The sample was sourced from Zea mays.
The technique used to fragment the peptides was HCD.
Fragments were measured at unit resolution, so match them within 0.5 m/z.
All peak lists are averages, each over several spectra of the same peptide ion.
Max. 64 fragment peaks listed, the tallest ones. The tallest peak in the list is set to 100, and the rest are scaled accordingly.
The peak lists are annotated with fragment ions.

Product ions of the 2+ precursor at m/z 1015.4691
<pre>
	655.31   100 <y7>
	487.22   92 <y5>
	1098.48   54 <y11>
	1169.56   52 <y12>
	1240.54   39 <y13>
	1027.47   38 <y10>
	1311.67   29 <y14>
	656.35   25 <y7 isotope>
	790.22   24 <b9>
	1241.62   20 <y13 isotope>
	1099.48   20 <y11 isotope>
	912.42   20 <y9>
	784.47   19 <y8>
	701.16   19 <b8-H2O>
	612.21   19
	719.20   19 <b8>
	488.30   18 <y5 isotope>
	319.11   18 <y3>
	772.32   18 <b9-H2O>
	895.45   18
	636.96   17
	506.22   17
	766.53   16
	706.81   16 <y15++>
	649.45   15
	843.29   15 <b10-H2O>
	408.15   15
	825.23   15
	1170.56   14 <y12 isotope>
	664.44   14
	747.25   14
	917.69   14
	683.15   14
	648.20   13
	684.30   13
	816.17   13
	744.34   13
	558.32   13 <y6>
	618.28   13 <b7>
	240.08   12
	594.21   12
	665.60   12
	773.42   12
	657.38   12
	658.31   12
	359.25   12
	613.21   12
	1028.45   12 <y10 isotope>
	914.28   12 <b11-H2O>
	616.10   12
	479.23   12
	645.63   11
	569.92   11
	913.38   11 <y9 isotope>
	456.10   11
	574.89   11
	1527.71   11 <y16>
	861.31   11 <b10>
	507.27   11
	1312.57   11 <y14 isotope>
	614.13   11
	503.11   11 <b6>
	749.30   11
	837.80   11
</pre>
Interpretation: AASSGEDTAAAADQEPAPAATK
Confidence: high, 99%
Molecular formula: C82H132N24O36; Matched intensity: 63%